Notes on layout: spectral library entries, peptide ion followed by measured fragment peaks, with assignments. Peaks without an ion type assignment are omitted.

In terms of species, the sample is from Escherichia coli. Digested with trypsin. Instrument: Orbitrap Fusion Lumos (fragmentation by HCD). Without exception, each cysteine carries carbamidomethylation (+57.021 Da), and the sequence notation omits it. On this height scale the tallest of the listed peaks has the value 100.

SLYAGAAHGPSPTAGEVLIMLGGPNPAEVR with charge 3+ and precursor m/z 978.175
175.1194 6 y1
274.1880 7 y2
403.2312 4 y3
571.3216 6 y5
734.3494 17 b16++
774.8780 5 b17-H2O++
782.4178 39 y7
783.8832 26 b17++
831.4210 5 b18-H2O++
839.4392 57 y8
840.4293 31 b18++
887.9615 6 b19-H2O++
896.4608 100 y9
953.4846 3 b20-H2O++
962.4884 24 b20++
995.5257 2 y20-H2O++
1009.5449 24 y10
1010.0253 3 b21-H2O++
1012.4868 4 b11
1019.0303 16 b21++
1038.5337 2 b22-H2O++
1039.0367 3 b22-H2O++ M+1
1047.5404 16 b22++
1067.0437 2 b23-H2O++
1076.0514 14 b23++
1081.5746 2 y22++
1140.5853 25 y11
1181.6025 2 b25++
1182.1007 4 b25++ M+1
1253.6700 8 y12
1265.6443 2 b27++
1281.6271 2 b14
1330.1681 2 b28++
1330.6674 5 b28++ M+1
1366.7559 4 y13
1379.7053 3 b29++
1467.6910 5 b16
1566.7585 4 b17
1679.8397 5 b18
1792.9259 4 b19
1923.9686 2 b20
ID confidence: 99%

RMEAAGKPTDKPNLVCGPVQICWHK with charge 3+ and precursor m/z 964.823
212.1038 9 internal PN
284.1726 28 y2
325.1882 15 internal PNL
417.1930 16 b3
442.2317 13 internal KPTD
470.2531 15 y3
529.2607 9 b10++
593.3082 75 b11++
630.2840 28 y4
633.3173 15 b12-NH3++
641.8353 11 b12++
698.8555 20 b13++
743.3677 12 y5
744.3847 49 b7
755.3986 55 b14++
796.4235 14 b15-NH3++
804.9334 100 b15++
854.4291 17 y14++
854.9324 32 y14++ M+1
884.9498 27 b16++
913.4608 20 b17++
918.4781 37 y15++
918.9785 48 y15++ M+1
953.4777 13 y7-NH3
958.8185 27 p-H2O+++
959.1514 88 p-NH3+++
1011.5187 12 b19++
1057.5137 70 b10
1067.5464 30 y8
1075.0410 16 y18++
1075.5459 36 b20++
1124.5701 35 y9
1132.0925 12 b21++
1132.5934 25 b21++ M+1
1185.6075 47 b11
1212.1111 11 b22++
1284.6030 89 y10
1296.6389 8 b23-NH3++
1305.1479 27 b23++
1383.6721 32 y11
1707.8501 36 y14
ID confidence: 99%